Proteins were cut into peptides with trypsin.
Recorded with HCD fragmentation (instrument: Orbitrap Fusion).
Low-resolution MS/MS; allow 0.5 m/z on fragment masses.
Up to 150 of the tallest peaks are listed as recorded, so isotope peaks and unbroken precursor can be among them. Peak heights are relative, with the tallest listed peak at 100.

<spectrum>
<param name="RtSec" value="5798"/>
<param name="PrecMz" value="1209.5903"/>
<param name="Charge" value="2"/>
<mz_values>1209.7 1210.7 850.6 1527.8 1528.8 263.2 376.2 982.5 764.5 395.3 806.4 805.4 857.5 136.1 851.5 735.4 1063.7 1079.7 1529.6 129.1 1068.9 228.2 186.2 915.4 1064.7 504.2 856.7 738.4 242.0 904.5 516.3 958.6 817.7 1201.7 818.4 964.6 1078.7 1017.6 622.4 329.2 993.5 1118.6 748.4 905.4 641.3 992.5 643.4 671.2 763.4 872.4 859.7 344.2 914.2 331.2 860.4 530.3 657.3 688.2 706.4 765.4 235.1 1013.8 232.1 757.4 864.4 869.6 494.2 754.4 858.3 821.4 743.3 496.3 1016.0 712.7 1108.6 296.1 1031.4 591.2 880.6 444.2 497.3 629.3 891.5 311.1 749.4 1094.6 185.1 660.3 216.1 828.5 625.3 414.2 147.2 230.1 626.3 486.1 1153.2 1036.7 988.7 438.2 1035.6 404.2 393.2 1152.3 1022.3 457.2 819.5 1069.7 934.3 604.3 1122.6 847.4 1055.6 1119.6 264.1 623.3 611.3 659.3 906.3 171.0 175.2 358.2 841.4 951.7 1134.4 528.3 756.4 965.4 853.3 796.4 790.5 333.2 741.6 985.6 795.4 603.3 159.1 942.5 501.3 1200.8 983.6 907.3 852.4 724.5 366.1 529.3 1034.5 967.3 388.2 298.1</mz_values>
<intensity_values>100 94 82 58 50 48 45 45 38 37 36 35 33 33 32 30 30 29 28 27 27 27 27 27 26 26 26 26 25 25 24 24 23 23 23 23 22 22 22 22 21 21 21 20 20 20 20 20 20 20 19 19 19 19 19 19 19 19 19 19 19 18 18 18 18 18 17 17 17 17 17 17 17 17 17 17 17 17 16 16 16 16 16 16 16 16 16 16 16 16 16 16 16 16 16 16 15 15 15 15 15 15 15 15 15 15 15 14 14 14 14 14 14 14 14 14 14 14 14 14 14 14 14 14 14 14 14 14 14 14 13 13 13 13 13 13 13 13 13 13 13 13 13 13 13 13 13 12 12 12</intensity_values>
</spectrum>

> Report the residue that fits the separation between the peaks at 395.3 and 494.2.
The residue matching the gap of 98.9 is valine (V), residue mass 99.1.

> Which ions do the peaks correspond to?
136.1 imm. Y | 175.2 y1 | 232.1 y2 | 235.1 a2 | 263.2 b2 | 358.2 b3-H2O | 376.2 b3 | 395.3 y3 | 494.2 y4 | 504.2 b4 | 591.2 b5 | 622.4 y5 | 706.4 b6 | 735.4 y6 | 763.4 b7 | 764.5 y13++ | 828.5 y14++ | 847.4 y7-NH3 | 891.5 b8 | 992.5 y8 | 1063.7 y9 | 1078.7 y19++ | 1200.8 parent-H2O++ | 1527.8 y13 | 1528.8 y13 isotope

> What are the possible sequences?
1. DFLQSDGKPGYFAQELQVYGR (99%)